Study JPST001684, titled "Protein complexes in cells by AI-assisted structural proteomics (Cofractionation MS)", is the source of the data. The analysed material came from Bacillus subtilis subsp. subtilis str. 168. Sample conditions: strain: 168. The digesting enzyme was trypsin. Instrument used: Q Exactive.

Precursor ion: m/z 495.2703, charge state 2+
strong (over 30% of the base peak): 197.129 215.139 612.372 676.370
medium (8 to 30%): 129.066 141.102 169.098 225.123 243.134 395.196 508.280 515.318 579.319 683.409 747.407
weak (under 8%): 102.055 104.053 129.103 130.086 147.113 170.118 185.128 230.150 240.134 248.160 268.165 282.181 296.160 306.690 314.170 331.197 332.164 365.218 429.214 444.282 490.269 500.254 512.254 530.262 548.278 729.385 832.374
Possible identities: {"EIAPALM[Oxidation]TK": 0.99}
Mods: oxidation on M7 | Formula: C43H76N10O14S | Mass error: -0.3 ppm | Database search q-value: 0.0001 | Organism: Bacillus subtilis | Neutral mass: 988.526 Da
Explained peaks:
  215.139 a2
  676.370 y6
  612.372 y6-CH4SO
  243.134 b2
  579.319 y5
  747.407 y7
  141.102 AP-CO internal
  508.280 y4
  169.098 AP internal
  683.409 y7-CH4SO
  395.196 y3
  225.123 b2-H2O
  515.318 y5-CH4SO
  331.197 y3-CH4SO
  129.103 y1-H2O
  444.282 y4-CH4SO
  296.160 b3-H2O
  429.214 PALM[Oxidation] internal
  102.055 a1
  147.113 y1
  282.181 IAP internal
  248.160 y2
  230.150 y2-H2O
  314.170 b3
  530.262 PALM[Oxidation]T internal
  130.086 y1-NH3
  185.128 IA internal
  104.053 imm. M
  332.164 ALM[Oxidation] internal
  240.134 APA internal
  490.269 y4-H2O